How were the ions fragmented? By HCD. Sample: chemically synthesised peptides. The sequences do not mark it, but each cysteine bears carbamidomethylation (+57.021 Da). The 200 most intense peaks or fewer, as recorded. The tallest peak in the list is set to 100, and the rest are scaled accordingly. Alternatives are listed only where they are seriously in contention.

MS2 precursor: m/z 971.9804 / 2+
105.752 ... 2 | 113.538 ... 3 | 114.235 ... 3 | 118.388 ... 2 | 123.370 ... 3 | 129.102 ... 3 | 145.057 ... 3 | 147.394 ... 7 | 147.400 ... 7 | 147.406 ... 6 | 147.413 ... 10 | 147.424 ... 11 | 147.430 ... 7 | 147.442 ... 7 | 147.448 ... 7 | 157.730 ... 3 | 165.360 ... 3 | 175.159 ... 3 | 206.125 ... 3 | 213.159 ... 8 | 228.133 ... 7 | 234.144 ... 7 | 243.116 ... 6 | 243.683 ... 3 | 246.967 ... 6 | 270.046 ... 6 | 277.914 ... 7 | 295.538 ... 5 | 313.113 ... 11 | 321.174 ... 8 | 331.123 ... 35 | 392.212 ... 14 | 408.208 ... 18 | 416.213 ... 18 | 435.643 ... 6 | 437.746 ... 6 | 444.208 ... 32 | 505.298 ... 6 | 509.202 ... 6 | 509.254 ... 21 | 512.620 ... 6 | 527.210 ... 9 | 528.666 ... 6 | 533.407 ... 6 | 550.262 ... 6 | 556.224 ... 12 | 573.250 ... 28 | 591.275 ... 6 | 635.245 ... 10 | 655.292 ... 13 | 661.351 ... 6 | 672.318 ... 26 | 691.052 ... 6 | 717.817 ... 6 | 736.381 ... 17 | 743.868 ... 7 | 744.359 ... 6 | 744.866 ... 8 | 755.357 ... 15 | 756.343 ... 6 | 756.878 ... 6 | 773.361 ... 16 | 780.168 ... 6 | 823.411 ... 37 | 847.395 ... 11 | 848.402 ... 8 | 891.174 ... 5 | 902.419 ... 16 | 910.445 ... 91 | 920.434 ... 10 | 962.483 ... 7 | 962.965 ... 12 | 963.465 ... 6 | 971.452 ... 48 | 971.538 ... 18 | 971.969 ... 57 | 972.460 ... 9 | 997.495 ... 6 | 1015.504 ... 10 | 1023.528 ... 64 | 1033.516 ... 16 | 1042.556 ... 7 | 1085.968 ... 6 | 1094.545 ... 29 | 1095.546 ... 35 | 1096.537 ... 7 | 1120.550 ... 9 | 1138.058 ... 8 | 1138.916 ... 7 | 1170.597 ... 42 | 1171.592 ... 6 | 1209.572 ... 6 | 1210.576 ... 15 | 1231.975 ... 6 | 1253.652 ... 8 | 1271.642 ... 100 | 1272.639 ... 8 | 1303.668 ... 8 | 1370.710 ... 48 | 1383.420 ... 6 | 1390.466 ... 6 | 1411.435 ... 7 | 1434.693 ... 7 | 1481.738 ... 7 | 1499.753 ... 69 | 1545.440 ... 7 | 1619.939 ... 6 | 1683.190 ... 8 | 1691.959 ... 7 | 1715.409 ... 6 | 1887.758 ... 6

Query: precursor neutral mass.
Neutral mass = 2 × (m/z − 1.00728) = 1941.946 Da.

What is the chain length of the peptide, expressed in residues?
18 residues in total.

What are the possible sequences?
#1 DTNIEVTFLSSNITSSSK 99%

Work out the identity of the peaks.
mz,ion
234.144,y2
321.174,y3
408.208,y4
509.254,y5
736.381,y7
823.411,y8
910.445,y9
1023.528,y10
1170.597,y11
1271.642,y12
1370.710,y13
1499.753,y14
331.123,b3
444.208,b4
573.250,b5
672.318,b6
773.361,b7
920.434,b8
1033.516,b9
1120.550,b10
1434.693,b13
129.102,y1-H2O
1481.738,y14-H2O
313.113,b3-H2O
556.224,b5-NH3
655.292,b6-NH3
755.357,b7-H2O
756.343,b7-NH3
902.419,b8-H2O
1015.504,b9-H2O
416.213,a4
228.133,int NI
1171.592,y11 iso1
1272.639,y12 iso1

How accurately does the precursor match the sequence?
The expected m/z is 971.9838, making the error -3.5 ppm.

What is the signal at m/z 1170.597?
Identity of m/z 1170.597: y11 - the last 11 residues (FLSSNITSSSK), charge 1+.

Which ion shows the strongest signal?
The ion observed at m/z 1271.642 is y12. It represents the last 12 residues (TFLSSNITSSSK), charge 1+.